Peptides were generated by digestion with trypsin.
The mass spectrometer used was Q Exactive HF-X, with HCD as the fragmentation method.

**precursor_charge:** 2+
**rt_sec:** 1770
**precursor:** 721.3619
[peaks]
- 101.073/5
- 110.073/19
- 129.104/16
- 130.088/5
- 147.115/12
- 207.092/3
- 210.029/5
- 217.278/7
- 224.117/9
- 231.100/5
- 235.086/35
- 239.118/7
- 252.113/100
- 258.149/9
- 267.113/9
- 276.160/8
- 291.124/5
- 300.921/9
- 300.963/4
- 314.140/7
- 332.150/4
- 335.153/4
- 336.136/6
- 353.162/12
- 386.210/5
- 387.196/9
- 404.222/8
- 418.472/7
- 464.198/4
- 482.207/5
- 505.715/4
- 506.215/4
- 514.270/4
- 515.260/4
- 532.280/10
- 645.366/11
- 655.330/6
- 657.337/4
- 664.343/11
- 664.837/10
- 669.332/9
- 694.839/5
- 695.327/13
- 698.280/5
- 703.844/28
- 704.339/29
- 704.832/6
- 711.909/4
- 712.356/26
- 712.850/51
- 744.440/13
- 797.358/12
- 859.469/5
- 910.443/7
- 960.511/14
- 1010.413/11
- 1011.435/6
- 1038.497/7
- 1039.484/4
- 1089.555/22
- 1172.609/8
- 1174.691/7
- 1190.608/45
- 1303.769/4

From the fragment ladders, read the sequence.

The neutral mass calculated from the precursor m/z 721.3619 and charge 2+ is 1440.709 Da.

Stepping through the y ions from the C-terminus, beginning from water plus a proton (19.018):
y1 147.115: +128.097 = K
y2 276.160: +129.045 = E
y3 404.222: +128.062 = Q
y4 532.280: +128.058 = Q
y5 645.366: +113.086 = L/I
y6 744.440: +99.074 = V
y7 859.469: +115.029 = D
y8 960.511: +101.042 = T
y9 1089.555: +129.044 = E
y10 1190.608: +101.053 = T
End of the y ladder to MH+: 251.11 = perhaps H + N (order unknown)

b fragments, read from the N-terminus, starting with one proton (1.007):
b2 252.113: +251.106 = perhaps H + N (order unknown)
b3 353.162: +101.049 = T
b4 482.207: +129.045 = E
b6 698.280: +216.073 = perhaps D + T, or E + S (order unknown)
b7 797.358: +99.078 = V
b8 910.443: +113.085 = L/I
b9 1038.497: +128.054 = Q
The whole peptide (MH+ - H2O) lies 385.21 above the last b ion, matching residues not identified by this step

Combined: [251.106 Da]TETDVLQQEK. These steps give only the mass of each gap. L = Leu or Ile.

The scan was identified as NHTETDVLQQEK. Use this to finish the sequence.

The gap of 251.106 is NH, calculated 251.102.
Its calculated mass is 1440.684 Da, and the precursor gives 1440.709.

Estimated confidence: very strong
Ions assigned:
immonium Q 101.073
immonium H 110.073
y1-H2O 129.104
y1-NH3 130.088
y1 147.115
a2 224.117
internal TE 231.100
b2-NH3 235.086
internal HT 239.118
b2 252.113
y2-H2O 258.149
y2 276.160
internal TET-H2O 314.140
internal TET 332.150
b3-H2O 335.153
b3-NH3 336.136
b3 353.162
y3-H2O 386.210
y3-NH3 387.196
y3 404.222
b4-H2O 464.198
b4 482.207
y4-H2O 514.270
y4-NH3 515.260
y4 532.280
y5 645.366
y11-H2O²⁺ 655.330
y11²⁺ 664.343
b6 698.280
parent-H2O²⁺ 712.356
parent-NH3²⁺ 712.850
y6 744.440
b7 797.358
y7 859.469
b8 910.443
y8 960.511
b9 1038.497
y9 1089.555
y10-H2O 1172.609
y10 1190.608